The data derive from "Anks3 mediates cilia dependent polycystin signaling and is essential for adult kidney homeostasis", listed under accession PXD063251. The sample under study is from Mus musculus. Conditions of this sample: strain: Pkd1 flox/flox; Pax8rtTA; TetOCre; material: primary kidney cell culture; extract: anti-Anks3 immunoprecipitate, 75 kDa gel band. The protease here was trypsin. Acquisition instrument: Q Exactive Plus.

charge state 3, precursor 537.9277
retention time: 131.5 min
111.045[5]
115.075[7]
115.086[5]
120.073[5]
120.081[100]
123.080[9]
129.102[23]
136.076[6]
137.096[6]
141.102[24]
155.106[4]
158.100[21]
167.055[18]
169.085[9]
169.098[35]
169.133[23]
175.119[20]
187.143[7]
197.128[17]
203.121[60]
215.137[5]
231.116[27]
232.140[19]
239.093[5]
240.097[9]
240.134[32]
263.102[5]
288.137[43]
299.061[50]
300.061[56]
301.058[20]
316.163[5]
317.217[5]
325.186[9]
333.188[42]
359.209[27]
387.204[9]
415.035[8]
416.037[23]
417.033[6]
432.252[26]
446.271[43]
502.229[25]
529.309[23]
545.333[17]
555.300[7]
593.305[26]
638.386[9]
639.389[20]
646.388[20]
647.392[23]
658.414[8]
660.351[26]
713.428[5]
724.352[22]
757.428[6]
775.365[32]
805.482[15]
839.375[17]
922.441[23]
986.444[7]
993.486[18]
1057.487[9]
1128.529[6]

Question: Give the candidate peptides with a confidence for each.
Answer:
  MVGVPAAFDMM[+15.9949]LTGR 0.95
  MVGVPAAFDM[+15.9949]MLTGR 0.05
The peaks do not settle the modification site.

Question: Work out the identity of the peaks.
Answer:
120.081: F immonium
175.119: y1
203.121: a2
231.116: b2
232.140: y2
240.134: PAA internal
288.137: b3
316.163: y3-NH3
325.186: GVPA internal
333.188: y3
359.209: a4
387.204: b4
446.271: y4
502.229: PAAFD internal
529.309: y5-CH4SO
555.300: b6
593.305: y5
660.351: y6-CH4SO
724.352: y6
839.375: y7
922.441: y8-CH4SO
986.444: y8
993.486: y9-CH4SO
1057.487: y9
1128.529: y10
Looks chimeric with: GDVFLLDLGK/2 at m/z 538.80, with y3 317.217, y5 545.333, y6 658.414, y7 805.482